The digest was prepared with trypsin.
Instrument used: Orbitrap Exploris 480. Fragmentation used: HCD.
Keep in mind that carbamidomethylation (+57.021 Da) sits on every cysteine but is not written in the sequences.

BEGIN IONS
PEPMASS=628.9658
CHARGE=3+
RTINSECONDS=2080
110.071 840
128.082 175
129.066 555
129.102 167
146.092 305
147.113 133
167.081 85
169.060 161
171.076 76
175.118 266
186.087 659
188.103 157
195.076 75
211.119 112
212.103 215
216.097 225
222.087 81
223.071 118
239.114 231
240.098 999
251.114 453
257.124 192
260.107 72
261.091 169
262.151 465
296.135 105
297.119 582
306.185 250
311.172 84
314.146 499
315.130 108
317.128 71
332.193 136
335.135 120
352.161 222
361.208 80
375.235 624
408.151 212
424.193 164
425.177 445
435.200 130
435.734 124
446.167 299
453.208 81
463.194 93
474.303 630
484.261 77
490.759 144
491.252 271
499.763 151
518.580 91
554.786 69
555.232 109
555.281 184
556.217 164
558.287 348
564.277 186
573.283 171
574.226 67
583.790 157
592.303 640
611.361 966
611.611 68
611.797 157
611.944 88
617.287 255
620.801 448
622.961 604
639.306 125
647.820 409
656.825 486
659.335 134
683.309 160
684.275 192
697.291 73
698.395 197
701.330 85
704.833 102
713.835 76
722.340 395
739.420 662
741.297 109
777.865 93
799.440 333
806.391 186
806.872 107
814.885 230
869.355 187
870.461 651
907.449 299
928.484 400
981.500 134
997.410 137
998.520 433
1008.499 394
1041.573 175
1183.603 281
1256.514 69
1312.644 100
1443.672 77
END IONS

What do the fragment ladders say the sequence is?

The precursor ion (m/z 628.9658, charge 3+) has a neutral mass of 1883.876 Da.

y series, read from the C-terminus, beginning at water plus a proton (19.018):
y1 175.118: +156.100 = R
y2 262.151: +87.033 = S
y3 375.235: +113.084 = L/I
y4 474.303: +99.068 = V
y5 611.361: +137.058 = H
y6 739.420: +128.059 = Q
y7 870.461: +131.041 = M
y8 998.520: +128.059 = Q
y10 1183.603: +185.083 = perhaps A + N, or G + Q (order unknown)
y11 1312.644: +129.041 = a mass that would fit E
y12 1443.672: +131.028 = M
The gap from the last y ion to the whole peptide (MH+) is 441.21, which corresponds to a gap, left open

b-ion ladder, read starting at the N-terminus, from a single proton (1.007):
b2 257.124: +256.117 = a mass that would fit Q + Q
b3 314.146: +57.022 = G

Across the two ladders, b 314.146 to the complement of y 1443.672: 128.07 = Q

From these steps alone: {256.117}GQM{129.041}{185.083}QMQHVLSR. Leu and Ile weigh the same, so both are written L.

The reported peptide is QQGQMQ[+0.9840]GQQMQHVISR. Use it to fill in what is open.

QQ accounts for the 256.117 gap (calc. 256.117).
Q[+0.9840] accounts for the 129.041 gap (calc. 129.043).
GQ accounts for the 185.083 gap (calc. 185.080).
The whole peptide comes to 1883.873 Da, against 1883.876 measured.

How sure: firm
Ions assigned: 110.07: imm(H), 175.12: y1, 186.09: QG internal, 239.11: b2-H2O, 240.10: b2-NH3, 257.12: b2, 260.11: QM internal, 261.09: MQ[+0.9840] internal, 262.15: y2, 296.14: b3-H2O, 297.12: b3-NH3, 306.19: y5++, 314.15: b3, 315.13: Q[+0.9840]GQ internal, 317.13: GQM internal, 361.21: y6-H2O++, 375.24: y3, 424.19: b4-H2O, 425.18: b4-NH3, 435.73: y7++, 446.17: GQMQ[+0.9840] internal, 474.30: y4, 490.76: y8-H2O++, 491.25: y8-NH3++, 499.76: y8++, 554.79: y9-H2O++, 555.23: b5-H2O, 555.28: y9-NH3++, 556.22: b5-NH3, 583.79: y10-NH3++, 592.30: y10++, 611.36: y5, 622.96: p-H2O+++, 647.82: y11-H2O++, 656.83: y11++, 684.28: b6-H2O, 697.29: b12-H2O++, 713.84: y12-NH3++, 722.34: y12++, 739.42: y6, 741.30: b7-H2O, 777.87: y13-NH3++, 814.89: y14++, 869.36: b8-H2O, 870.46: y7, 981.50: y8-NH3, 997.41: b9-H2O, 998.52: y8, 1183.60: y10, 1256.51: b11-H2O, 1312.64: y11, 1443.67: y12